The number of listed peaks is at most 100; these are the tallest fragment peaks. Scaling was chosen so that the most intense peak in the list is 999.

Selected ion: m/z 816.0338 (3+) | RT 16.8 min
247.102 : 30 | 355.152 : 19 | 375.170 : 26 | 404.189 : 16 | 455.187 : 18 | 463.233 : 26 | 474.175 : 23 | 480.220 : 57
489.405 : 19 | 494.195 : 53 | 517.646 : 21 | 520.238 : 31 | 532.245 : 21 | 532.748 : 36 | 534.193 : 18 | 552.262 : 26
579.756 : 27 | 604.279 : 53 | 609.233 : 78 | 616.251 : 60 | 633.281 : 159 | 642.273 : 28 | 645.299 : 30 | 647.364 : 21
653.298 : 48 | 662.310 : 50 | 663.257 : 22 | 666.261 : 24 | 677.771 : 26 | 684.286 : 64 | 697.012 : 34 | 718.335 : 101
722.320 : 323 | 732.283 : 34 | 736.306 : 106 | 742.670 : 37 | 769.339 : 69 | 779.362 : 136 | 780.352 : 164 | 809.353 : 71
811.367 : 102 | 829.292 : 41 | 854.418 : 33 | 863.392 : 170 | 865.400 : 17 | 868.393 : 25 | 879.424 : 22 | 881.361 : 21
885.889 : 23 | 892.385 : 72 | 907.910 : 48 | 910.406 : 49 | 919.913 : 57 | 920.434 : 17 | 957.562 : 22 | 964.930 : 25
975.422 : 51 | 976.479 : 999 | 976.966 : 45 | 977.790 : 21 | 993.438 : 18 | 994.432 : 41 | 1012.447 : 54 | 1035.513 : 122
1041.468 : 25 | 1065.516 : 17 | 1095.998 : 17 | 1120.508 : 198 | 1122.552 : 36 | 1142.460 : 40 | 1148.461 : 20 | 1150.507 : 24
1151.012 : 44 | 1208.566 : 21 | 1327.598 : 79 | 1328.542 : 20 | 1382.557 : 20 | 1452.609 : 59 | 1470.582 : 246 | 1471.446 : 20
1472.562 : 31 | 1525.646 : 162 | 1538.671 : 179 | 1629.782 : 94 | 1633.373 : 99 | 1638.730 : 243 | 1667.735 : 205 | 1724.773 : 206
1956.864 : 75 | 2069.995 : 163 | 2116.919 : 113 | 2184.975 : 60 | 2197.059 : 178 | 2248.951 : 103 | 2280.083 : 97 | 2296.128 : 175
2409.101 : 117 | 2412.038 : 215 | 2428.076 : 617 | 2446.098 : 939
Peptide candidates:
- AMQYDLSTTGGNSGSPVFNEKNE, high, 99%
PTMs: none
Mass error: +1.7 ppm
Explained intensity: 41%
Bond coverage: 12 of 22
Species: Staphylococcus aureus
Order not fixed by the main ion series: A1-D5, G10-N12, G14-S15, N19-K21, N22-E23
Interpreted peaks:
ion	m/z
y8-NH3++	480.22
internal QYDL	520.24
y10-NH3++	552.26
y11++	604.28
b5	609.23
y5-NH3	616.25
y5	633.28
y14++	718.34
b6	722.32
y6	780.35
b7	809.35
y7	879.42
b8-H2O	892.39
b8	910.41
y8	976.48
b9-H2O	993.44
b9-NH3	994.43
y10	1120.51
b15-H2O	1452.61
y17	1724.77
b21	2184.98
precursor	2446.10

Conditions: Species: Caenorhabditis elegans. The protease here was Glu-C.